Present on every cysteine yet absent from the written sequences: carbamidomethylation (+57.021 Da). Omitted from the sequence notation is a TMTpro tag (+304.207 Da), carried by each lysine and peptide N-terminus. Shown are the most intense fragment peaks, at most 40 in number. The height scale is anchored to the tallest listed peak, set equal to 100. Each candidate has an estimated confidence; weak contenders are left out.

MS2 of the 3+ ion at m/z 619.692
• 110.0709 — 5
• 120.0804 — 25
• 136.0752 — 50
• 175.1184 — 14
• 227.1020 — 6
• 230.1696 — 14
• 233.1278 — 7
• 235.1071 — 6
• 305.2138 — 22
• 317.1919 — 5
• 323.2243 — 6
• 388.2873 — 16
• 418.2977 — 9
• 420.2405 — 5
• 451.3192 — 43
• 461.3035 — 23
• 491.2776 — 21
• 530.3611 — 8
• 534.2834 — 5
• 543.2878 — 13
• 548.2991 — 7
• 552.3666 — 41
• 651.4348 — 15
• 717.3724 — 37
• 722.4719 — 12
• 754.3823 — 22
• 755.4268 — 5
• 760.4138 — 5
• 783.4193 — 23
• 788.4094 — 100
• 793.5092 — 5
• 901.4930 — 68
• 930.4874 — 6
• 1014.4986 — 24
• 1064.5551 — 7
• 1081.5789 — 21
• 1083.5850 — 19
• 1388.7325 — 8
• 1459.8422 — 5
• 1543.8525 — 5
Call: GEPEALYAAVTK
How sure: near certain, 99%
Alternative assignments: none close
Elemental formula: C72[13C]14H139N15[15N]4O25
Calculated monoisotopic mass: 1856.0541 Da
Bonds covered: 9 of 11
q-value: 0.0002
Observed mass: 1856.054 Da
Peaks accounted for:
- y1+, 451.3192
- y2+, 552.3666
- y3+, 651.4348
- y4+, 722.4719
- y5+, 793.5092
- b2+, 491.2776
- b4+, 717.3724
- b5+, 788.4094
- b6+, 901.4930
- b7+, 1064.5551
- b11-H2O+, 1388.7325
- a5+, 760.4138
- EP internal, 227.1020
- YA internal, 235.1071
- imm Y, 136.0752
- intact tag, 305.2138

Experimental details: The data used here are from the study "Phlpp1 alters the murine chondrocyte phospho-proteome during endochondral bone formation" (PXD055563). Sampled organism(s): Mus musculus. The sample: material: chondrocytes; extract: total protein (unenriched); fraction: 03. Proteins were subjected to digestion with trypsin. Measured on Orbitrap Fusion Lumos.